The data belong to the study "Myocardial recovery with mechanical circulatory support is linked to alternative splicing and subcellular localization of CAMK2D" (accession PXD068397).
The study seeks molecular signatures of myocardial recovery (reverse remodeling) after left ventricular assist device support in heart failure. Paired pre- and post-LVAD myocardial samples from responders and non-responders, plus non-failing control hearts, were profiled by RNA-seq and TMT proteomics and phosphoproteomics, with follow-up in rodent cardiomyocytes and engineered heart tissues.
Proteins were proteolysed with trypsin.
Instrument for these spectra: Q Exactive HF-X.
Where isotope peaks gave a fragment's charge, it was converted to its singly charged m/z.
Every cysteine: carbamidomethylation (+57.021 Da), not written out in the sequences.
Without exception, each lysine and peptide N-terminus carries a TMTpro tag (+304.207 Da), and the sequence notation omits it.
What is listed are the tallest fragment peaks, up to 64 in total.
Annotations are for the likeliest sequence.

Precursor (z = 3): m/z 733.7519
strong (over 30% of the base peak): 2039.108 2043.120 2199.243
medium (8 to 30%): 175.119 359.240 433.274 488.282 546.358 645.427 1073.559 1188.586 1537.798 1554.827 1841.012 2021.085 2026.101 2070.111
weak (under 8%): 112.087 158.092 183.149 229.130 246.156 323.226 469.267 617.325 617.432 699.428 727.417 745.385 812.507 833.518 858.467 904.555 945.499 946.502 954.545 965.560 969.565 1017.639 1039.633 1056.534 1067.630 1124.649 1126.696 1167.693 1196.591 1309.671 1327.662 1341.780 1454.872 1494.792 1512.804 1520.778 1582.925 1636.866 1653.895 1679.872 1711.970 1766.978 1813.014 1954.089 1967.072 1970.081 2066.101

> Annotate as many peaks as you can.
175.119 y1; 246.156 y2; 359.240 y3; 488.282 y4; 617.325 y5; 745.385 y6; 858.467 y7; 945.499 y8; 1073.559 y9; 1188.586 y10; 1554.827 y13; 1653.895 y14; 1766.978 y15; 433.274 b1; 546.358 b2; 645.427 b3; 1126.696 b7; 1341.780 b9; 1454.872 b10; 1582.925 b11; 1711.970 b12; 1841.012 b13; 1954.089 b14; 158.092 y1-NH3; 229.130 y2-NH3; 1056.534 y9-NH3; 1327.662 y11-NH3; 1537.798 y13-NH3; 1636.866 y14-NH3; 617.432 a3; 1813.014 a13; 2199.243 parent; 112.087 R-NH3 immonium; 946.502 y8 iso1

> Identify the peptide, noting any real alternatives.
QLVPIRDQSLQEELAR
Reliability: 99%

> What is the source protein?
Alpha-actinin-2 (ACTN2, P35609), residues 616 to 631.

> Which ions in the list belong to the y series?
y1, y2, y3, y4, y5, y6, y7, y8, y9, y10, y13, y14 and y15.

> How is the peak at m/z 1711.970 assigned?
The annotation at m/z 1711.970 is b12, which stands for the first 12 residues (QLVPIRDQSLQE), charge 1+.

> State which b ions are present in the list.
b1, b2, b3, b7, b9, b10, b11, b12, b13 and b14.